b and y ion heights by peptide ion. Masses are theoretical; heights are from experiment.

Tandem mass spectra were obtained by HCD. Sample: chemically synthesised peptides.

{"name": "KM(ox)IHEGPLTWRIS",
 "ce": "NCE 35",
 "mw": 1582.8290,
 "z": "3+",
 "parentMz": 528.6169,
 "masses": [106.0499, 110.0706, 195.1145, 219.1339, 263.6440, 276.1376, 281.1608, 328.1653, 331.6847, 356.6760, 375.2350, 388.2267, 389.2217, 405.2024, 436.7531, 461.7444, 465.2638, 512.2682, 526.2806, 561.3143, 598.3146, 654.8566, 655.3232, 662.3621, 683.3585, 712.3447, 728.3743, 775.4461, 872.4988, 922.4815, 929.5203, 1058.5629],
 "heights": [9, 23, 2, 4, 16, 3, 1, 15, 5, 35, 13, 1, 3, 20, 19, 7, 2, 3, 20, 47, 13, 3, 6, 100, 3, 16, 8, 32, 20, 1, 19, 6],
 "assignment": ["y1", "Imm-H", "b3 2+", "y2", "b4 2+", "b2", "y4 2+", "b5 2+", "y5 2+", "b6 2+", "y3", "y6 2+", "b3", "b7 2+", "y7 2+", "b8 2+", "y8 2+", "b9 2+", "b4", "y4", "y10 2+", "y11 2+", "b5", "y5", "b11 2+", "b6", "y12 2+", "y6", "y7", "b8", "y8", "y9"]}

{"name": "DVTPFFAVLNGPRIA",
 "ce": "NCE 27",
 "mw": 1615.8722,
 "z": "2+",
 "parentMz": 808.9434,
 "masses": [215.1026, 316.1503, 456.2929, 513.3143, 627.3573, 651.3719, 701.8957, 707.3399, 740.4413, 839.5098, 910.5469, 1057.6152, 1204.6837, 1301.7365],
 "heights": [24, 29, 10, 24, 23, 100, 35, 11, 30, 31, 39, 31, 12, 51],
 "assignment": ["b2", "b3", "y4", "y5", "y6", "y12 2+", "y13 2+", "b6", "y7", "y8", "y9", "y10", "y11", "y12"]}

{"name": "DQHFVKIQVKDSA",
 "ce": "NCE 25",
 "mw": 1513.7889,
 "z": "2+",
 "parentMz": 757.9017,
 "masses": [381.1517, 420.2089, 519.2773, 528.2201, 612.3484, 627.2885, 636.3589, 647.3359, 669.8619, 700.3882, 713.3779, 868.4676, 888.5149, 987.5833, 996.5261, 1095.5946, 1134.6517],
 "heights": [34, 49, 14, 35, 71, 33, 99, 28, 100, 39, 77, 17, 21, 24, 17, 28, 34],
 "assignment": ["b3", "y4", "y5", "b4", "b10 2+", "b5", "y11 2+", "y6", "b11 2+", "y12 2+", "b12 2+", "b7", "y8", "y9", "b8", "b9", "y10"]}

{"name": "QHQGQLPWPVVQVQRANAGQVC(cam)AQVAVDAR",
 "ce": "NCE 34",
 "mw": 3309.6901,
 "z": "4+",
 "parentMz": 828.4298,
 "masses": [175.1190, 246.1561, 266.1248, 361.1830, 460.2514, 531.2885, 579.2634, 630.3569, 692.3475, 758.4155, 907.4579, 956.9921, 975.4796, 989.4833, 1021.0214, 1022.5211, 1070.5557, 1088.5518, 1168.6162, 1171.6007, 1261.6559],
 "heights": [34, 100, 14, 16, 19, 39, 15, 34, 45, 32, 15, 22, 29, 46, 22, 15, 28, 22, 31, 12, 14],
 "assignment": ["y1", "y2", "b2", "y3", "y4", "y5", "b5", "y6", "b6", "y7", "y17 2+", "y18 2+", "b8", "y9", "y19 2+", "b28 3+", "y20 2+", "y10", "y22 2+", "b10", "y23 2+"]}

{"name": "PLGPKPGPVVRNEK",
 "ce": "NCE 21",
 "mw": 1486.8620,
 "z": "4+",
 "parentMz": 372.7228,
 "masses": [147.1128, 211.1441, 247.1603, 268.1656, 295.6867, 324.1974, 332.5259, 365.2183, 372.7218, 372.7238, 404.9119, 407.5752, 421.2481, 422.2580, 426.5823, 447.9261, 449.7589, 464.2770, 493.3133, 498.2853, 562.3328, 610.8591, 639.3699, 645.3679],
 "heights": [1, 2, 4, 2, 1, 1, 13, 1, 100, 100, 1, 1, 5, 1, 21, 2, 3, 17, 2, 15, 1, 1, 1, 1],
 "assignment": ["y1", "b2", "b5 2+", "b3", "b6 2+", "b7 2+", "y9 3+", "b4", "y6 2+", "b8 2+", "b12 3+", "y11 3+", "y7 2+", "b9 2+", "y12 3+", "b13 3+", "y8 2+", "y13 3+", "b5", "y9 2+", "y10 2+", "y11 2+", "y12 2+", "y5"]}

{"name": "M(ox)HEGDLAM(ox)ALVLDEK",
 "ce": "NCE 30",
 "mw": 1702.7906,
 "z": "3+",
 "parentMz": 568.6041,
 "masses": [147.1128, 276.1554, 285.1016, 358.7131, 385.6605, 391.1823, 414.1442, 459.1782, 467.7493, 494.6968, 504.2664, 551.2388, 586.1926, 603.3348, 699.2767, 716.4189, 770.3138, 787.4560, 917.3492, 934.4914, 988.3863, 1005.5285, 1101.4703],
 "heights": [16, 36, 11, 3, 23, 26, 5, 65, 9, 25, 52, 6, 32, 98, 63, 59, 100, 72, 13, 27, 33, 4, 5],
 "assignment": ["y1", "y2", "b2", "y6 2+", "b7 2+", "y3", "b3", "b8 2+", "y8 2+", "b9 2+", "y4", "b10 2+", "b5", "y5", "b6", "y6", "b7", "y7", "b8", "y8", "b9", "y9", "b10"]}

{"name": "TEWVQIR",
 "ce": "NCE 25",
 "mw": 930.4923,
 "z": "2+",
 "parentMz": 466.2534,
 "masses": [175.1190, 231.0975, 288.2030, 351.2083, 415.7296, 416.2616, 417.1768, 515.3300, 516.2453, 644.3038, 701.4093, 757.3879, 830.4519],
 "heights": [4, 37, 4, 10, 1, 18, 6, 29, 1, 1, 100, 1, 3],
 "assignment": ["y1", "b2", "y2", "y5 2+", "y6 2+", "y3", "b3", "y4", "b4", "b5", "y5", "b6", "y6"]}

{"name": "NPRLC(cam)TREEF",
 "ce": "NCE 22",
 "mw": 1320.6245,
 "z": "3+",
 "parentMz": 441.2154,
 "masses": [166.0863, 241.1477, 321.1630, 368.2041, 449.7374, 481.2881, 514.2587, 555.7717, 578.7800, 580.2725, 604.2980, 681.3203, 841.3509, 954.4349],
 "heights": [60, 1, 2, 3, 3, 3, 5, 13, 54, 4, 100, 14, 3, 3],
 "assignment": ["y1", "b4 2+", "b5 2+", "b3", "b7 2+", "b4", "b8 2+", "y8 2+", "b9 2+", "y4", "y9 2+", "y5", "y6", "y7"]}

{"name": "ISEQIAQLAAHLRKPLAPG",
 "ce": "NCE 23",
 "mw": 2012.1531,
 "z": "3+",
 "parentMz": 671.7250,
 "masses": [173.0921, 201.1234, 244.1292, 330.1660, 426.2767, 454.2660, 458.2245, 494.8062, 530.3247, 565.8433, 571.3086, 582.3610, 622.3853, 642.3457, 686.4146, 721.9332, 738.4621, 770.4043, 778.4752, 780.4545, 828.9808, 842.5045, 851.5461, 883.4883, 885.5229, 907.0258, 921.0414, 950.5418, 954.5255],
 "heights": [25, 21, 3, 3, 2, 2, 23, 3, 6, 8, 14, 1, 11, 3, 21, 100, 1, 2, 42, 1, 1, 31, 1, 1, 2, 30, 18, 43, 1],
 "assignment": ["y2", "b2", "y3", "b3", "y8 2+", "y5", "b4", "y9 2+", "y10 2+", "y11 2+", "b5", "y6", "y12 2+", "b6", "y13 2+", "y14 2+", "y7", "b7", "y15 2+", "b14 2+", "b15 2+", "y16 2+", "y8", "b8", "b16 2+", "y17 2+", "b17 2+", "y18 2+", "b9"]}

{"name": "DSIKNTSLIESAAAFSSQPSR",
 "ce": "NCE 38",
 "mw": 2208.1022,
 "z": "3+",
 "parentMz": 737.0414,
 "masses": [175.1190, 359.2037, 574.2944, 659.3359, 661.3264, 746.3679, 808.3948, 859.4520, 879.4319, 950.4690, 972.5360, 1021.5061, 1108.5382],
 "heights": [79, 53, 38, 19, 73, 35, 100, 40, 68, 44, 20, 30, 21],
 "assignment": ["y1", "y3", "y5", "b6", "y6", "b7", "y7", "b8", "y8", "y9", "b9", "y10", "y11"]}

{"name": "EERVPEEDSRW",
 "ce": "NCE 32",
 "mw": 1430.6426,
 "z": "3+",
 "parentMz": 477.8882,
 "masses": [205.0972, 259.0925, 361.1983, 415.1936, 448.2303, 459.7012, 514.2620, 563.2573, 587.2860, 611.3148, 651.8073, 692.2998, 740.3574, 821.3424, 918.3952],
 "heights": [16, 3, 6, 23, 100, 11, 36, 69, 12, 7, 12, 65, 15, 27, 9],
 "assignment": ["y1", "b2", "y2", "b3", "y3", "y7 2+", "b4", "y4", "y9 2+", "b5", "y10 2+", "y5", "b6", "y6", "y7"]}

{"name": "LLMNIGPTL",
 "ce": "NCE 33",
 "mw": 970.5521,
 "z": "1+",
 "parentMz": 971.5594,
 "masses": [132.1019, 227.1754, 233.1496, 330.2024, 358.2159, 387.2238, 472.2588, 500.3079, 585.3429, 614.3508, 642.3643],
 "heights": [1, 100, 19, 82, 24, 47, 83, 19, 30, 5, 6],
 "assignment": ["y1", "b2", "y2", "y3", "b3", "y4", "b4", "y5", "b5", "y6", "b6"]}

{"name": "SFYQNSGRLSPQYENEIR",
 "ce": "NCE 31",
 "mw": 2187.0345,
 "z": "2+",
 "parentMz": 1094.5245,
 "masses": [175.1190, 235.1077, 288.2030, 398.1711, 417.2456, 531.2885, 660.3311, 731.3759, 823.3945, 940.4272, 951.4531, 1048.5059, 1053.5112, 1135.5378, 1140.5432, 1248.6219, 1657.7605],
 "heights": [71, 4, 100, 5, 9, 40, 8, 6, 6, 21, 10, 46, 10, 29, 28, 18, 8],
 "assignment": ["y1", "b2", "y2", "b3", "y3", "y4", "y5", "y12 2+", "y6", "b8", "y7", "y8", "b9", "y9", "b10", "y10", "b14"]}